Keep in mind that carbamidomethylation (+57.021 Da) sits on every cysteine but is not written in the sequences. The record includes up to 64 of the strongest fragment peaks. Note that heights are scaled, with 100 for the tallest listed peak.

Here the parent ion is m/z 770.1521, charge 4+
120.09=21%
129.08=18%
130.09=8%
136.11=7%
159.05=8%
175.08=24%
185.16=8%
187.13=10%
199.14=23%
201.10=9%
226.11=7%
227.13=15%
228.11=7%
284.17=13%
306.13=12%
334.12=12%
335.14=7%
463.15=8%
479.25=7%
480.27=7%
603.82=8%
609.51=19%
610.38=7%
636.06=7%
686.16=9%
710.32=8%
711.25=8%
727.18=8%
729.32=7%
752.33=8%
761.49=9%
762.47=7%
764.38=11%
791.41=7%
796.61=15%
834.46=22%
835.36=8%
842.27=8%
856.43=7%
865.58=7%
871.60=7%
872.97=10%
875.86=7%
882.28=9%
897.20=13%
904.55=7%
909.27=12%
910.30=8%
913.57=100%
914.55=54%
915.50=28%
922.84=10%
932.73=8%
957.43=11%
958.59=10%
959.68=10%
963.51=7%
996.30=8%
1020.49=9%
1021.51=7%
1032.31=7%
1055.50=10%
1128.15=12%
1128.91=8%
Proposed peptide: ILGLGAANLSENVPEGTHLHTLLCSGTFR
Posterior probability: 90%
PTMs: only the fixed ones; Formula: C134H217N39O42S; Bond coverage: 8 of 28; Order not fixed by the main ion series: L4-N8, S10-E11, N12-V13, P14-L23, C24-F28
Assignments: 175.08 y1, 727.18 y6, 913.57 y16²⁺, 609.51 y16³⁺, 1020.49 y18²⁺, 1128.15 y20²⁺, 227.13 b2, 284.17 b3, 710.32 b8, 463.15 y4-NH3, 791.41 y14-H2O²⁺, 904.55 y16-H2O²⁺, 199.14 a2 or b4²⁺, 120.09 imm F

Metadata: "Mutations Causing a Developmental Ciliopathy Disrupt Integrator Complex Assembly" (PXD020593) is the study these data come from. The study covers Drosophila melanogaster and Homo sapiens. Protease: trypsin. Spectra from Orbitrap Fusion. MS2 resolution: low (0.5 m/z tolerance).